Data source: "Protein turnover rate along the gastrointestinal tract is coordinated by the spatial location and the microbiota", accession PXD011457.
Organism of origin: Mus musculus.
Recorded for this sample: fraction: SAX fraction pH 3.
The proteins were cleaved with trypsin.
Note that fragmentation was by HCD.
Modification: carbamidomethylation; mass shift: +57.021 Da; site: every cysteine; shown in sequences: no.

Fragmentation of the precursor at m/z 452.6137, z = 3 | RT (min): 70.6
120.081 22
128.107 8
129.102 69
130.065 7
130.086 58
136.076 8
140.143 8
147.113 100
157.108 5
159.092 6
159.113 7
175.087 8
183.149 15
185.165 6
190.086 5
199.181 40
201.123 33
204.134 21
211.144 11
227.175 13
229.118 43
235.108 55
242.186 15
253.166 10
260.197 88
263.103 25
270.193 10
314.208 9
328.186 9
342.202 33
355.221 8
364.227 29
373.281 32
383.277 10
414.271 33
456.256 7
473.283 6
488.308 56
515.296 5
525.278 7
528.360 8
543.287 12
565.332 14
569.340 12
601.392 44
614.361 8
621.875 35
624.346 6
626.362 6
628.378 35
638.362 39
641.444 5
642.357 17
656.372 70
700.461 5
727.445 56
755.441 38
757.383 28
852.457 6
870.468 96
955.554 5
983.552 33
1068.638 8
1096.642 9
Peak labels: {"147.11": "y1", "260.20": "y2", "373.28": "y3", "488.31": "y4", "601.39": "y5", "700.46": "y6", "565.33": "y10++", "621.88": "y11++", "227.18": "b2", "383.28": "b3", "569.34": "b5", "656.37": "b6", "755.44": "b7", "983.55": "b9", "1096.64": "b10", "129.10": "y1-H2O", "130.09": "y1-NH3", "242.19": "y2-H2O", "955.55": "y9-H2O", "638.36": "b6-H2O", "199.18": "a2", "628.38": "a6", "727.45": "a7", "1068.64": "a10", "201.12": "int LD-CO", "229.12": "int LD", "270.19": "int LR", "328.19": "int VLD", "342.20": "int LDI", "456.26": "int LREG"}
Peptide candidates:
1) ILREGSVLDILK (prob. 99%)
Modified residues: none; Elemental formula: C61H110N16O18; Intensity explained: 66%; Cleavages seen: 10 of 11; Taxon: Mus musculus; Order not fixed by the main ion series: E4-G5